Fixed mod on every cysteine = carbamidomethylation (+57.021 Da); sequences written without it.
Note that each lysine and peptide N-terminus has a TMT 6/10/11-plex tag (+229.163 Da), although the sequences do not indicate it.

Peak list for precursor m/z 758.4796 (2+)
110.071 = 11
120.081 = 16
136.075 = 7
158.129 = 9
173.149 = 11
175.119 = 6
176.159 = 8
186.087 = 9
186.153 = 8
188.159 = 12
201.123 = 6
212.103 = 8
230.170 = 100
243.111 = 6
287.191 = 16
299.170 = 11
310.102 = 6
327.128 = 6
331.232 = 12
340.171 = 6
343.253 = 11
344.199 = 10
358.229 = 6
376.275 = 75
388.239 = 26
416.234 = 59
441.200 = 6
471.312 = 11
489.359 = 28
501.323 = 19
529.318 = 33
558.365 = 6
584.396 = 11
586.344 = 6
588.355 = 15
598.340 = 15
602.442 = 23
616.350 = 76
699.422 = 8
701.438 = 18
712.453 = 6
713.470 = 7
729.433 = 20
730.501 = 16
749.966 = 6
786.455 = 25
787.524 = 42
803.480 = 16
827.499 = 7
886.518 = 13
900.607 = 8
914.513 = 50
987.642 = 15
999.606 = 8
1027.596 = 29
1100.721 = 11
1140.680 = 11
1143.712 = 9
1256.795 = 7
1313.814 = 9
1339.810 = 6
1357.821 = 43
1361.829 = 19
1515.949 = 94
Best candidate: GELSIGQLLK 99%
PTMs: only the fixed ones
Molecular formula: C63[13C]8H124N14[15N]2O19
Calculated monoisotopic mass: 1514.9438 Da
Precursor mass error: +0.6 ppm
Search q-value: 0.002
Protein's organism: Mus musculus
Precursor neutral mass: 1514.945 Da
Fragment assignments: 376.275 is y1+ | 489.359 is y2+ | 602.442 is y3+ | 730.501 is y4+ | 787.524 is y5+ | 900.607 is y6+ | 987.642 is y7+ | 1100.721 is y8+ | 287.191 is b1+ | 416.234 is b2+ | 529.318 is b3+ | 616.350 is b4+ | 729.433 is b5+ | 786.455 is b6+ | 914.513 is b7+ | 1027.596 is b8+ | 1140.680 is b9+ | 713.470 is y4-NH3+ | 598.340 is b4-H2O+ | 388.239 is a2+ | 501.323 is a3+ | 588.355 is a4+ | 701.438 is a5+ | 886.518 is a7+ | 999.606 is a8+ | 749.966 is precursor-NH3++ | 1515.949 is precursor+ | 186.087 is int. GQ | 201.123 is int. LS | 299.170 is int. IGQ | 230.170 is tag ion

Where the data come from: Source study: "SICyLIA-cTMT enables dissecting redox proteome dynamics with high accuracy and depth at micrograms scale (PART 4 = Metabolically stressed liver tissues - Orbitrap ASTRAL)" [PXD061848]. The biological source of the sample is Mus musculus. Liver lysed in SDS buffer with light iodoacetamide, DTT reduction and heavy iodoacetamide alkylation, TCA precipitation, Lys-C/trypsin digestion, TMT10plex labelling, high-pH reverse-phase fractionation into 7 fractions, nanoLC-MS/MS on Orbitrap Astral. Recorded for this sample: material: liver; mixed tmt channels: wild type and ob/ob liver. The proteins underwent trypsin digestion. Analysis was carried out on Orbitrap Astral. Fragment peaks have been charge-reduced to 1+ wherever their charge could be determined.